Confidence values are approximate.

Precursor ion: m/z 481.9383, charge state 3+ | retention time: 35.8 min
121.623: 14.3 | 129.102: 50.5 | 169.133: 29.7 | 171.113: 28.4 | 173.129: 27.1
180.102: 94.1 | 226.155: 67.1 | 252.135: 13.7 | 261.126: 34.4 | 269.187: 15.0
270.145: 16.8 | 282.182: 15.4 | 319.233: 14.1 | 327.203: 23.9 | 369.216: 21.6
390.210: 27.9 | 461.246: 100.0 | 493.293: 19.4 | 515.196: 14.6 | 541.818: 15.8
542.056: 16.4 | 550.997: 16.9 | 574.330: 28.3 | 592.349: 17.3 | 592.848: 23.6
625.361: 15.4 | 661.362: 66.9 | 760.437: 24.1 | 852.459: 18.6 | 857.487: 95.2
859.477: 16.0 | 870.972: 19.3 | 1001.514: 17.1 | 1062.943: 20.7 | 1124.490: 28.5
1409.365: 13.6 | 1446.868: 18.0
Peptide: LM(+15.99)TPKPVSIATNR
Match probability: 99%
Formula: C62H110N18O19S; Error: +1.1 ppm; Bonds covered: 9 of 12; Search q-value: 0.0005; Source protein: Nuclear pore complex protein Nup153 (NUP153, P49790); Protein's organism: Homo sapiens
Labelled peaks: 226.155 = internal PK, 261.126 = b2, 327.203 = internal TPK, 390.210 = y3, 461.246 = y4, 493.293 = y9^2, 541.818 = y10^2, 574.330 = y5, 592.349 = y11^2, 592.848 = y11^2 13C, 661.362 = y6, 760.437 = y7, 852.459 = b8-H2O, 857.487 = y8

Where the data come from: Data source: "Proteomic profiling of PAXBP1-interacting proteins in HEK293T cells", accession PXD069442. The sample was prepared from Homo sapiens. Experimental condition: strain: HEK293T; material: cells; extract: in-gel tryptic digest of gel slices. Digest: trypsin. Instrument: Orbitrap Fusion, HCD.